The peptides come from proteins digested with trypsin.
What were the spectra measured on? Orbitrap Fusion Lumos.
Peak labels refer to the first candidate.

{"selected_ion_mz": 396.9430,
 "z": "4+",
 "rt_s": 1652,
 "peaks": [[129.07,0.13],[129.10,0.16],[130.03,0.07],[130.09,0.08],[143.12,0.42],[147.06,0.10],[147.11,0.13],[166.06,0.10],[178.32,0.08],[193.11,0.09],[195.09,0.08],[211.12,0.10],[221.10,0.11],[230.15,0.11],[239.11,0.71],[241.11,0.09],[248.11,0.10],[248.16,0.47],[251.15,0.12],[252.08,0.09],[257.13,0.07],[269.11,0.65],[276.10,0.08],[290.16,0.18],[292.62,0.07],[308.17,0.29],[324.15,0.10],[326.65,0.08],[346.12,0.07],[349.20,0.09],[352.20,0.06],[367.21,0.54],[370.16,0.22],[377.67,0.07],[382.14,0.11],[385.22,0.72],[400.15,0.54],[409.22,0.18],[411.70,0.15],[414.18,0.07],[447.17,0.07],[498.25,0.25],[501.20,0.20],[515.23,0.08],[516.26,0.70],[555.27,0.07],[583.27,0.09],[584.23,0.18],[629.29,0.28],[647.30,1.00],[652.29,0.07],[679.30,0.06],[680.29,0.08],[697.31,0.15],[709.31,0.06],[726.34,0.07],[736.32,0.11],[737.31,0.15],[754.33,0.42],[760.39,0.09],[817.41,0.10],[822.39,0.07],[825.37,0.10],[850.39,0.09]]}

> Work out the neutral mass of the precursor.
1583.743 Da [(m/z − 1.00728) × 4].

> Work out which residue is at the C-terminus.
Lysine, symbol K.

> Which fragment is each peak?
b2 129.07 | y1-H2O 129.10 | y1-NH3 130.09 | y1 147.11 | y3(2+) 193.11 | y2-H2O 230.15 | y2 248.16 | int GIH 308.17 | y5(2+) 324.15 | int C[Propionamide]NG 346.12 | int IHT 352.20 | y3-H2O 367.21 | int MHT 370.16 | y3 385.22 | int MMH 400.15 | int GIHT 409.22 | int TC[Propionamide]NG 447.17 | y4-H2O 498.25 | int MMHT 501.20 | y4 516.26 | y5-H2O 629.29 | y5 647.30 | y6 760.39 | y7 817.41 | b8 825.37

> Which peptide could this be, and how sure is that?
AGIHTC[Propionamide]NGLMMHTK (prob. 99%)